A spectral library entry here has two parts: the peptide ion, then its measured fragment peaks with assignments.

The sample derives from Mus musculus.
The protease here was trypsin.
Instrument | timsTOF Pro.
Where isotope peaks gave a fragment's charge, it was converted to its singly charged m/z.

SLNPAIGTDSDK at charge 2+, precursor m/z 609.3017
249.085;2 299.141;1 339.197;2 349.168;4 [y3+] 379.193;2 387.182;1
412.219;2 [b4+] 464.196;5 [y4+] 466.228;4 [b5-NH3+] 476.161;2 547.232;2 [y5-H2O+] 555.274;4 [int. PAIGTD]
565.245;9 [y5+] 571.237;2 589.245;2 604.252;5 [y6-H2O+] 622.265;50 [y6+] 642.309;3
717.341;3 [y7-H2O+] 718.342;3 735.349;41 [y7+] 757.336;6 771.356;2 775.348;4
788.374;3 [y8-H2O+] 806.385;28 [y8+] 885.428;8 [y9-H2O+] 890.436;1 903.441;100 [y9+] 913.415;2
941.405;2 983.429;12 999.455;2 999.465;3 [y10-H2O+] 1003.512;2 1008.447;3
1017.484;16 [y10+] 1028.456;3 1141.533;2 1216.607;6
Conf.: near certain, 99%